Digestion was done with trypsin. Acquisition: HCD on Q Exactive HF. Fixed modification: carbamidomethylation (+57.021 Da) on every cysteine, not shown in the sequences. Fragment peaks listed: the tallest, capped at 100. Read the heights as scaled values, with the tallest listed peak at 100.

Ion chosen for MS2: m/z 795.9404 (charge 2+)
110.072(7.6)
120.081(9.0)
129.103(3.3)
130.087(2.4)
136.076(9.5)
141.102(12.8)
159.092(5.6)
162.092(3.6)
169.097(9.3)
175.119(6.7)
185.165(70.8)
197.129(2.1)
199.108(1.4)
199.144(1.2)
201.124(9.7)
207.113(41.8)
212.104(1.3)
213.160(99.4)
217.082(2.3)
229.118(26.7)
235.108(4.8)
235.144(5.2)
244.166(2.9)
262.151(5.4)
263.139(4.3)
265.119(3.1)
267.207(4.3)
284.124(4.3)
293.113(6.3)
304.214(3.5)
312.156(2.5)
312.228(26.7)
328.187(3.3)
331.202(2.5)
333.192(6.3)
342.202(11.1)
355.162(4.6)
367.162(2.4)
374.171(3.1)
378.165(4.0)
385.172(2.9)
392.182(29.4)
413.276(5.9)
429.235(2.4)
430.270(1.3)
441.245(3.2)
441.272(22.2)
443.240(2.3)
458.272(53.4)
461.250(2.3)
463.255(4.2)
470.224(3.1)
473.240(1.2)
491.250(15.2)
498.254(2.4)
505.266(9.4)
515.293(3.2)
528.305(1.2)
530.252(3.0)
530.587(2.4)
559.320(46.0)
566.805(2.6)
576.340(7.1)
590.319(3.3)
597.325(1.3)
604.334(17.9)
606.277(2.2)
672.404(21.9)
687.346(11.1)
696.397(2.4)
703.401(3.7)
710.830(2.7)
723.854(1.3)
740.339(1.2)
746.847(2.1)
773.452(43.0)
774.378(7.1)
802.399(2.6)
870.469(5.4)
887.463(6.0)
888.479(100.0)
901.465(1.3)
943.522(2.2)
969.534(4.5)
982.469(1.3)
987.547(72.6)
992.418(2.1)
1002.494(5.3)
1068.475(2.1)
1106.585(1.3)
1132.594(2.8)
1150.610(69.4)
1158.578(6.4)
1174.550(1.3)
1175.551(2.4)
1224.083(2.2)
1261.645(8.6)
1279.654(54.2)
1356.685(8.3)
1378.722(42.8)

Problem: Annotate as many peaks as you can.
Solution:
175.119 → y1
262.151 → y2
458.272 → y4
559.320 → y5
672.404 → y6
773.452 → y7
888.479 → y8
987.547 → y9
1150.610 → y10
1279.654 → y11
1378.722 → y12
213.160 → b2
312.228 → b3
441.272 → b4
604.334 → b5
703.401 → b6
441.245 → y4-NH3
870.469 → y8-H2O
969.534 → y9-H2O
1132.594 → y10-H2O
566.805 → y10-H2O 2+
1261.645 → y11-H2O
901.465 → b8-H2O
185.165 → a2
413.276 → a4
576.340 → a5
197.129 → int. PV
199.108 → int. TP
201.124 → int. VE-CO
217.082 → int. DT
229.118 → int. VE
235.144 → int. YV-CO
263.139 → int. YV
265.119 → int. EY-CO
293.113 → int. EY
342.202 → int. IVE
374.171 → int. VEY-H2O
378.165 → int. YVD
392.182 → int. VEY
429.235 → int. VDTL
491.250 → int. VEYV
505.266 → int. IVEY
136.076 → Imm-Y

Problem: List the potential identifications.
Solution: {"VIVEYVDTLTPVSR": 0.99}

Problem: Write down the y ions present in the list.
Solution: y1, y2, y4, y5, y6, y7, y8, y9, y10, y11 and y12.